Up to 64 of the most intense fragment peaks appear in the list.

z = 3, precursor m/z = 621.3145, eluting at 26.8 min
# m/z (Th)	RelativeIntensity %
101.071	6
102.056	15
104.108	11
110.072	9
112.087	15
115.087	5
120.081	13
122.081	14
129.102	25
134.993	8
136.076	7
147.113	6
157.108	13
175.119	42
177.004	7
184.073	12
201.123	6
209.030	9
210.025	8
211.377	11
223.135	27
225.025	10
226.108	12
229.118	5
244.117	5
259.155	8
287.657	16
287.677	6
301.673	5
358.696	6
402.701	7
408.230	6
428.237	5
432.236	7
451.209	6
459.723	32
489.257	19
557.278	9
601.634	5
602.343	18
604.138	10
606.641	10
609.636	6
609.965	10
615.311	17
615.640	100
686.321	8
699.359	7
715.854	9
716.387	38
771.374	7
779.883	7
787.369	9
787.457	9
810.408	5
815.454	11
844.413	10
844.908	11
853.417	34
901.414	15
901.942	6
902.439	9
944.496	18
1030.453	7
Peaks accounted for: 101.071 (imm(Q)) | 102.056 (imm(E)) | 112.087 (imm(R-17)) | 120.081 (imm(F)) | 157.108 (y1-18) | 175.119 (y1) | 201.123 (internal VE-28) | 223.135 (y3(2+)) | 229.118 (internal VE) | 287.657 (y4(2+)) | 301.673 (b5(2+)) | 358.696 (b6(2+)) | 402.701 (y6(2+)) | 408.230 (b7(2+)) | 428.237 (y3-17) | 432.236 (b3) | 451.209 (y7-17(2+)) | 459.723 (y7(2+)) | 489.257 (b4) | 557.278 (y4-17) | 602.343 (b5) | 615.311 (p-18(3+)) | 615.640 (p-17(3+)) | 686.321 (y5-17) | 699.359 (b6-17) | 715.854 (y12(2+)) | 716.387 (b6) | 771.374 (y13-17(2+)) | 779.883 (y13(2+)) | 787.369 (y6-17) | 787.457 (a7) | 815.454 (b7) | 844.413 (b14(2+)) | 844.908 (y14-17(2+)) | 853.417 (y14(2+)) | 901.414 (y7-17) | 944.496 (b8) | 1030.453 (y8-17)
Possible identities: {"RFQGINVENTEENRR": "very high, 99%"}
Mods: none; Formula: C76H124N28O27; Monoisotopic mass: 1860.9191 Da; Mass error: +1.4 ppm; Explained intensity: 72%; Cleavages seen: 12 of 14; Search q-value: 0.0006

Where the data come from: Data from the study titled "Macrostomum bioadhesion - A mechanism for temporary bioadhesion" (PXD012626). Sample origin: Macrostomum lignano. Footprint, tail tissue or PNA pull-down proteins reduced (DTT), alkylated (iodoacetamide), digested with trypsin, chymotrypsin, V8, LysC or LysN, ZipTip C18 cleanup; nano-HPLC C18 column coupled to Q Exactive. Sample details: strain: DV1. The protein sample was treated with trypsin for digestion. The measurements used Q Exactive as the mass spectrometer and HCD for fragmentation.